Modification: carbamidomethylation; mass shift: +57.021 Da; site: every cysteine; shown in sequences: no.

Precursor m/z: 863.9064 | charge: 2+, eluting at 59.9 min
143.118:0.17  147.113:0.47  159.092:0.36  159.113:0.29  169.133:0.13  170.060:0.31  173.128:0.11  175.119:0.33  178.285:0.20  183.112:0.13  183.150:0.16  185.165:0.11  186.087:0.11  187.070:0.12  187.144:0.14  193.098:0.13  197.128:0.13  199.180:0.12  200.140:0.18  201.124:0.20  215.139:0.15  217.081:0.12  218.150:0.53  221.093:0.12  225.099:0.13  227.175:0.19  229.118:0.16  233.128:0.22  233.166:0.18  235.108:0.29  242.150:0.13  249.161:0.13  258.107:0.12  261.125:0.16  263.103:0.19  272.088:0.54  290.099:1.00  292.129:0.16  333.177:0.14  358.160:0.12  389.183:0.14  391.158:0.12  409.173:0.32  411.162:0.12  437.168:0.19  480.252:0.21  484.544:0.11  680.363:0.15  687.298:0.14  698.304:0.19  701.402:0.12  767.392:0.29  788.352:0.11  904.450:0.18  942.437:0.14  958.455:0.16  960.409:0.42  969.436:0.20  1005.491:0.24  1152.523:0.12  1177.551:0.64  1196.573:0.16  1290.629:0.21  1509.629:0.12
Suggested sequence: SSDFIGDTHSSIFDAK (highly likely)
Modifications: none
Molecular formula: C75H111N19O28
Monoisotopic mass: 1725.7846 Da
Precursor mass error: +7.9 ppm
Backbone bonds with an ion: 11 of 15
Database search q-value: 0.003
Precursor neutral mass: 1725.798 Da
Specificity: one end was not made by the enzyme
Residues the ladder does not order: S1-D3, G6-D7, S11-I12
Ions assigned: y_1 = 147.113, int. DA = 187.070, y_2-H2O = 200.140, y_2-NH3 = 201.124, int. DT = 217.081, y_2 = 218.150, int. HS = 225.099, int. DF-CO = 235.108, int. DF = 263.103, b_3-H2O = 272.088, b_3 = 290.099, y_3 = 333.177, a_4 = 409.173, int. GDTH = 411.162, b_4 = 437.168, y_4 = 480.252, y_6 = 680.363, y_7 = 767.392, y_8 = 904.450, b_9 = 960.409, y_9 = 1005.491, y_11 = 1177.551, y_12 = 1290.629, b_14 = 1509.629

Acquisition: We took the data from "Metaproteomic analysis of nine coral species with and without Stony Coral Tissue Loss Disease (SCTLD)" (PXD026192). Experimental condition: organism: Meandrina meandrites; material: coral nubbin (tissue with skeleton). The digestion used trypsin. MS/MS acquired on Orbitrap Fusion Lumos.